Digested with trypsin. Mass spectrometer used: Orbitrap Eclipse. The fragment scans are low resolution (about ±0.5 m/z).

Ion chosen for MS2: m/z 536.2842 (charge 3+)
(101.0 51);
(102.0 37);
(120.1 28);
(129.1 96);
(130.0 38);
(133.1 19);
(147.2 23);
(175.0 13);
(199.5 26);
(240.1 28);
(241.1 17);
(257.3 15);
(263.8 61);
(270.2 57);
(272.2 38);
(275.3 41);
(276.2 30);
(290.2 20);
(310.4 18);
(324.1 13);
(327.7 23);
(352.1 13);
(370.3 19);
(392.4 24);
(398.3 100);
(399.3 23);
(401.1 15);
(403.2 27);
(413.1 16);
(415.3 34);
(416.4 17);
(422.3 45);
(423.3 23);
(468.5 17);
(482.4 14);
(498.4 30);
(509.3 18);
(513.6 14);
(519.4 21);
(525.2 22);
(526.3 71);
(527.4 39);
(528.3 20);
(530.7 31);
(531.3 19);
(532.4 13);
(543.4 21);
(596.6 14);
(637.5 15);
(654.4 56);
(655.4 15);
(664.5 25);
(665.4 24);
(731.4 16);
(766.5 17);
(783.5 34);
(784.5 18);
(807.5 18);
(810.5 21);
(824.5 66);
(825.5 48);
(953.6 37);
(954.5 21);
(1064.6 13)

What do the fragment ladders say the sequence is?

Taking the precursor at m/z 536.2842 with its charge of 3+, we get a neutral mass of 1605.831 Da.

In the y series, reading runs from the C-terminus and begins at water plus a proton (19.018):
y1 147.2: +128.2 = K/Q
y2 275.3: +128.1 = K/Q
y3 422.3: +147.0 = F
y5 664.5: +242.2 = a gap (could be E + L/I, or K/Q + N, in either order)
y6 824.5: +160.0 = C(+57.02)
y7 953.6: +129.1 = E
Interval from the last y ion to the full peptide (MH+): 653.2 = an unassigned stretch

Reading the b ions from the N-terminus, with a proton (1.007) as the start:
b2 270.2: +269.2 = a gap (could be L/I + R, in either order)
b3 398.3: +128.1 = K/Q
b4 526.3: +128.0 = K/Q
b5 654.4: +128.1 = K/Q
b6 783.5: +129.1 = E

So far the sequence reads {269.2}(K/Q)(K/Q)(K/Q)EC[+57.0215]{242.2}F(K/Q)(K/Q), with masses in place of the unread parts.

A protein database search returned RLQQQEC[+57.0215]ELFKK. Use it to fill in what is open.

RL weighs 269.185, for the gap of 269.2.
EL weighs 242.127, for the gap of 242.2.
Total: 1605.830 Da calculated, 1605.831 Da from the precursor.

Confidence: very strong
Ions assigned:
120.1	imm F
129.1	a1 or y1-H2O
147.2	y1
257.3	y2-H2O
263.8	b4²⁺
270.2	b2
275.3	y2
327.7	b5²⁺
370.3	a3
392.4	b6²⁺
398.3	b3
399.3	b3 iso1
413.1	y6²⁺
422.3	y3
498.4	a4
526.3	b4
530.7	prec-H2O³⁺
654.4	b5
655.4	b5 iso1
664.5	y5
783.5	b6
784.5	b6 iso1
824.5	y6
953.6	y7
954.5	y7 iso1
1064.6	y8-NH3